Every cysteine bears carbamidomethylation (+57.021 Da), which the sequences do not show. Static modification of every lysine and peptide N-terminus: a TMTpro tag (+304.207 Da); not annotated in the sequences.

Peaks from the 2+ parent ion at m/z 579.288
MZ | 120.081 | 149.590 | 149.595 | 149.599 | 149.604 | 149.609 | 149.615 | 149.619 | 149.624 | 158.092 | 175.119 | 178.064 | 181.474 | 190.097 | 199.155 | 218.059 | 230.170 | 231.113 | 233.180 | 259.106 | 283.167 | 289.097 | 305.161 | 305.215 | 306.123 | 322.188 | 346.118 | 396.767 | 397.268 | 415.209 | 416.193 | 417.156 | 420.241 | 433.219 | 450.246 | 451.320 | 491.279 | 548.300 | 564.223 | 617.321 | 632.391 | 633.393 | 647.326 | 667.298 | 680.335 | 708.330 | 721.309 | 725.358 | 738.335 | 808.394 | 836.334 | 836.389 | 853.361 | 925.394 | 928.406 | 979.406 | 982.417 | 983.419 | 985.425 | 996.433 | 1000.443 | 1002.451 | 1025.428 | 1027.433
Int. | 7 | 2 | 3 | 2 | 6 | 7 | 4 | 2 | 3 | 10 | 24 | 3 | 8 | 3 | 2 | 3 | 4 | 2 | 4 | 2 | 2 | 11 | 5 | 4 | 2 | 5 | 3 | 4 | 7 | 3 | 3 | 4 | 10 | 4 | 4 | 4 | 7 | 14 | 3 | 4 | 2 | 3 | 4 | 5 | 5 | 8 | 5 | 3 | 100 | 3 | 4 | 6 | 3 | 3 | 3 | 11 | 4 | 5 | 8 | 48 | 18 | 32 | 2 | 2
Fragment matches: 120.081 (immonium F); 158.092 (y1-NH3); 175.119 (y1); 218.059 (internal GC); 289.097 (internal CQ); 305.161 (y2-NH3); 305.215 (intact tag); 322.188 (y2); 346.118 (internal GCQ); 417.156 (internal AGCQ); 420.241 (b1); 433.219 (y3-NH3); 450.246 (y3); 491.279 (b2); 548.300 (b3); 667.298 (y5); 680.335 (a4); 708.330 (b4); 721.309 (y6-NH3); 738.335 (y6); 808.394 (a5); 836.389 (b5)
Candidates: {"DAGCQFR": "99%"}
Modified residues: only the fixed ones
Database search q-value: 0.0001
Order taken from the database: none

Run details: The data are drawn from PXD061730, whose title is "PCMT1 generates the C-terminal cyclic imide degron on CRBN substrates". The study covers Homo sapiens and Mus musculus. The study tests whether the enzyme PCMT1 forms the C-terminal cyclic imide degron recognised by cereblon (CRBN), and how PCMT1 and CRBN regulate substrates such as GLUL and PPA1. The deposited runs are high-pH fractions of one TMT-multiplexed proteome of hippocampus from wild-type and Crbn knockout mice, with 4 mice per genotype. Sample details: run type: fraction series; material: hippocampus; tmt channels: wild type and Crbn knockout mice (4 each); fraction: 14. Cleaved with trypsin. Fragmentation by HCD; spectra measured on Orbitrap Eclipse.